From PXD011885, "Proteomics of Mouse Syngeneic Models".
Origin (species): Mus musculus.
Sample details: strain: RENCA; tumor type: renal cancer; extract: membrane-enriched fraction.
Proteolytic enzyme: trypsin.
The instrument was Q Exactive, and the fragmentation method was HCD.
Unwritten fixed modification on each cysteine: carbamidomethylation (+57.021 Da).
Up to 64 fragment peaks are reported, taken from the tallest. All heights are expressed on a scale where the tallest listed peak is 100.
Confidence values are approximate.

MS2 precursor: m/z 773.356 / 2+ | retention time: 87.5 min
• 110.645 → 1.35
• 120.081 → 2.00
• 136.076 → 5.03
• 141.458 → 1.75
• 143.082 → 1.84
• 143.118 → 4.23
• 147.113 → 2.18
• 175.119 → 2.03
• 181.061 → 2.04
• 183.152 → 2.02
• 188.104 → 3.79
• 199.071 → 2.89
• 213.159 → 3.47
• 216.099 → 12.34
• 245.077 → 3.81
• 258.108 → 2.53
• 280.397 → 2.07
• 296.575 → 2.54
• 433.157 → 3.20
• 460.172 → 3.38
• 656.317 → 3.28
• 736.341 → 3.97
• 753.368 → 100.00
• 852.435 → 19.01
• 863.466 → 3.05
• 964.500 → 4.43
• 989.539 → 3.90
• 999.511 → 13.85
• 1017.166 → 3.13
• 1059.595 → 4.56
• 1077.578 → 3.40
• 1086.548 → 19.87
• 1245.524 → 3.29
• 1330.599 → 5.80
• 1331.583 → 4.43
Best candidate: NTDESFVPGYNFR
Confidence: firm, 99%
PTMs: none | Formula: C69H96N18O23 | Calculated mass: 1544.6896 Da | Matched intensity: 78% | Cleavages seen: 7 of 12 | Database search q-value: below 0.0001 | Protein match: P2X purinoceptor 7 (P2rx7, Q9Z1M0) | Protein's organism: Mus musculus | Order taken from the database: N1-T2, D3-E4, G9-F12
Peak labels: {"175.119": "y1 +R", "656.317": "y5", "753.368": "y6 +P", "852.435": "y7 +V", "999.511": "y8 +F", "1086.548": "y9 +S", "1330.599": "y11 +DE", "216.099": "b2 +NT", "460.172": "b4 +DE", "736.341": "y6-17", "199.071": "b2-17", "188.104": "a2", "245.077": "internal-DE", "433.157": "internal-TDES", "120.081": "imm F", "136.076": "imm Y"}